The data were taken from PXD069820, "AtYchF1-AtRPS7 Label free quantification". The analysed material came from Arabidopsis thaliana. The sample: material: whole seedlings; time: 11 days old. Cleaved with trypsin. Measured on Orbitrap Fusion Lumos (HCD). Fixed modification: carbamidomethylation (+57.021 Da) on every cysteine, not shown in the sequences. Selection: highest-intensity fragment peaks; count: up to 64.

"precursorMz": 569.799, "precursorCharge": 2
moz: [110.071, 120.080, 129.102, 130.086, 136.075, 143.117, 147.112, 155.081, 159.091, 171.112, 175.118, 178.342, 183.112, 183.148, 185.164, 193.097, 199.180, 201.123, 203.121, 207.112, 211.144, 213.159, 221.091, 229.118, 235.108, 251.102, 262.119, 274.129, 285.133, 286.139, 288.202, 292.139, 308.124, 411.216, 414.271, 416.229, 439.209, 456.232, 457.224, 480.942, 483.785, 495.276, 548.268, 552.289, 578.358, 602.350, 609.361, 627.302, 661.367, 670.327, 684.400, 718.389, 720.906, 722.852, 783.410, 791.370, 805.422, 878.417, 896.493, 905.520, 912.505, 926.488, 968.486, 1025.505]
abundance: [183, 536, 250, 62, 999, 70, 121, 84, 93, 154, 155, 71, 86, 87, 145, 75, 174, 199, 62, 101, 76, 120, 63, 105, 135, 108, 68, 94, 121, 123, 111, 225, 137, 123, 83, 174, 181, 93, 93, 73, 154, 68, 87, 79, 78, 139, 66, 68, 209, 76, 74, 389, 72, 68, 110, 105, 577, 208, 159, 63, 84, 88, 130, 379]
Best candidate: LGYSGPFELR
Confidence: very high, 99%
Chemical formula: C53H79N13O15
Bonds covered: 7 of 9
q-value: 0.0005
Specificity: one end was not made by the enzyme
Peak assignments:
ion	m/z
imm(F)	120.080
imm(Y)	136.075
a2+	143.117
b2+	171.112
y1+	175.118
y2+	288.202
internal GYS	308.124
y5+	661.367
y6+	718.389
y7+	805.422
y8+	968.486
y9+	1025.505